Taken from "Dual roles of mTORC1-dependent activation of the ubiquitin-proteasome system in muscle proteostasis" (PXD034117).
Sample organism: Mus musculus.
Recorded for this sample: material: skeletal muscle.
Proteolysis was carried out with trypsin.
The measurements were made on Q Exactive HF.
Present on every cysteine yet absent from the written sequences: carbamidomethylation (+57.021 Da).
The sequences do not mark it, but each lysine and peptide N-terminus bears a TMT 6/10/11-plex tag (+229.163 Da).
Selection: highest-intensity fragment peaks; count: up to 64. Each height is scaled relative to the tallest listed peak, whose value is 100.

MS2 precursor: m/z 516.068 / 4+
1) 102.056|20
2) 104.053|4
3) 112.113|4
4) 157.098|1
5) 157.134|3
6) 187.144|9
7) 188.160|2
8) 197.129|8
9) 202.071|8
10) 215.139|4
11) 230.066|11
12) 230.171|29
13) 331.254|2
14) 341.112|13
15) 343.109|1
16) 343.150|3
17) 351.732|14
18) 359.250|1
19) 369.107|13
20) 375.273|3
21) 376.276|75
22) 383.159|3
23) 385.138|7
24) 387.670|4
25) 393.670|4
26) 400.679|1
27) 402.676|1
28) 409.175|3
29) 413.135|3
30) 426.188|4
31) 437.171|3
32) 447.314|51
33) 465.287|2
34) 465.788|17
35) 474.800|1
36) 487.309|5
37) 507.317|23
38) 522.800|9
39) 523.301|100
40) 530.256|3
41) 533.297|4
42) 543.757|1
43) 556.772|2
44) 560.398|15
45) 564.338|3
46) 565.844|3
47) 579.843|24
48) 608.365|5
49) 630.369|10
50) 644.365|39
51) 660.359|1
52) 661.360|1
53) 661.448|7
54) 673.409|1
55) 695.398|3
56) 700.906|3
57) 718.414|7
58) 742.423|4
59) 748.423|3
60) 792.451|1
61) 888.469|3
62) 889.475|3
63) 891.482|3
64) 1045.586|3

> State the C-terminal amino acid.
Lysine, K.

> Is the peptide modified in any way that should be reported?
None to report.

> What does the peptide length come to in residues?
It contains 12 residues.

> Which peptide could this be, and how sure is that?
1. KDIDDLELTLAK, probability 99%

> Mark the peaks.
y1 +K at 376.28, y2 +A at 447.31, y3 +L at 560.40, y4 +T at 661.45, b2^2 +KD at 351.73, b4^2 +ID at 465.79, b5 +D at 1045.59, b5^2 at 523.30, b6^2 +L at 579.84, b7^2 +E at 644.37, b8^2 +L at 700.91, y1-NH3 at 359.25, b9-H2O^2 at 742.42, int(LT-CO) at 187.14, int(LT-H2O) at 197.13, int(LT) at 215.14, E immonium at 102.06, cleaved tag at 230.17

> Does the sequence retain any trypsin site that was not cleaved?
1, C-terminal to K1.